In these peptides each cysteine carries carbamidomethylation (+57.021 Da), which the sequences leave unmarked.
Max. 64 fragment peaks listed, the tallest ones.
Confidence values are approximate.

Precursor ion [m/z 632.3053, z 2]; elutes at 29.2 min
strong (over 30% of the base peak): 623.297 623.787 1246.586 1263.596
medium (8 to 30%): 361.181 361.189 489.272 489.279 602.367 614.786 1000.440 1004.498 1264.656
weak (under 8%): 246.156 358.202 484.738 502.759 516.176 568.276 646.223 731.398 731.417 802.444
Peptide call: QMSDAELKN[Deamidated]AR, 99%
PTMs: deamidation on N9
Theoretical neutral mass: 1262.5925 Da
Mass error: +2.8 ppm
Backbone bonds with an ion: 8 of 10
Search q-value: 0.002
Source protein: Baseplate protein J-like barrel domain-containing protein (A0A6M4B7M4)
Measured neutral mass: 1262.596 Da
Order not shown by the fragments: S3-D4, A10-R11
Fragment annotation: y2 246.156, y3 361.181, y4 489.279, y5 602.367, y6 731.398, y7 802.444, y9 1004.498, y9^2 502.759, y10^2 568.276, b5-NH3 516.176, b9-H2O 1000.440, prec-H2O^2 623.297, prec-NH3^2 623.787, prec 1263.596

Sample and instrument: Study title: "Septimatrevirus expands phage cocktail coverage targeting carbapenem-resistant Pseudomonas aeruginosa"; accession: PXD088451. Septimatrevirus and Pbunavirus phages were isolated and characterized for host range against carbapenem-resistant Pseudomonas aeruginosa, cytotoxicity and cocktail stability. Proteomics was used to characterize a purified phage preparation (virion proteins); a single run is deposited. Proteolytic enzyme: trypsin. The peptides were measured on timsTOF HT.